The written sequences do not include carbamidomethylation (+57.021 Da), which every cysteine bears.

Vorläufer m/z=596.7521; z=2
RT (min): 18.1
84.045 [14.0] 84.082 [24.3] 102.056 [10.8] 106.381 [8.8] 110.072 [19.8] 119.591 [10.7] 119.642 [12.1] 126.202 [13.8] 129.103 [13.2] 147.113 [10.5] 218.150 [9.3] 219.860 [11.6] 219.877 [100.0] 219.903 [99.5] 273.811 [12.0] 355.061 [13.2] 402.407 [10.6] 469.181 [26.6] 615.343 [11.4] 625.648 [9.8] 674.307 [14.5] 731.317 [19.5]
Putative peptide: GSESTGPEDDAK
Confidence: 0.90
Other candidates: none close
Mods: none
Molecular formula: C46H73N13O24
Precursor error: +0.4 ppm
Intensity explained: 24%
Cleavages seen: 4 of 11
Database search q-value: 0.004
Protein's organism: Drosophila melanogaster
Precursor neutral mass: 1191.490 Da
Order taken from the database: G1-T5, P7-D10
What each peak is: [(84.05, "imm E-H2O"), (84.08, "imm K-NH3"), (102.06, "imm E"), (129.10, "y1-H2O"), (147.11, "y1"), (218.15, "y2"), (674.31, "y6"), (731.32, "y7")]

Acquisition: Sample from Drosophila melanogaster. The sample: material: flight muscle. Proteolysis was carried out with trypsin. Spectra were recorded on Q Exactive HF using HCD fragmentation.